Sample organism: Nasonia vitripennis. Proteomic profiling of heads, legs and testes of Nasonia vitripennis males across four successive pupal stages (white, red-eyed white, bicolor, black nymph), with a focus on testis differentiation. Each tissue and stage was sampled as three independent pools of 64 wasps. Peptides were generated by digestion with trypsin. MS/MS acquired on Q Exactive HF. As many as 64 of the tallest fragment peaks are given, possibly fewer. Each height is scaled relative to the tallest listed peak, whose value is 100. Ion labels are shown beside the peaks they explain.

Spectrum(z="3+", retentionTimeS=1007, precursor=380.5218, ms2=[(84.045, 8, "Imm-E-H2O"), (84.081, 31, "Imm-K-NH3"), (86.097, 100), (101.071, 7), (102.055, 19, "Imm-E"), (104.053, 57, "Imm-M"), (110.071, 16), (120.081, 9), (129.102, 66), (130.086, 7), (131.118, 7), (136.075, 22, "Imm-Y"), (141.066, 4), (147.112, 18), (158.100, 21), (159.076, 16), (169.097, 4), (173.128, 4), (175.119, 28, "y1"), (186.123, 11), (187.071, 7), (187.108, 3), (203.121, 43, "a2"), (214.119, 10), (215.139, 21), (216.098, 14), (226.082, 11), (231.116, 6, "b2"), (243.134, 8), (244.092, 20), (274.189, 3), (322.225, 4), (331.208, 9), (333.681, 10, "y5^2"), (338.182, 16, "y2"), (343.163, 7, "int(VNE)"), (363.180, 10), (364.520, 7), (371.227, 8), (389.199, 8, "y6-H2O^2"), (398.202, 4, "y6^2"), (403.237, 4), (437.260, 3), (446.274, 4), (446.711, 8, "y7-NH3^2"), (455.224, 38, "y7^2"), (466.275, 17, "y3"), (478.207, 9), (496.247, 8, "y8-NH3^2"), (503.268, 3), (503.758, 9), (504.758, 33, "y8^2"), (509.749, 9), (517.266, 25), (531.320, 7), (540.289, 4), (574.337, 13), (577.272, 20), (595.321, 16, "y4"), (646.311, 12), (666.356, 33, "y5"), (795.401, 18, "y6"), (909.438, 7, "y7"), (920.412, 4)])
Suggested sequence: MVNEAEKYR (prob. 0.99)
Modifications: none; Mass error: -0.5 ppm; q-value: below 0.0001; Measured neutral mass: 1138.544 Da; Order not fixed by the main ion series: none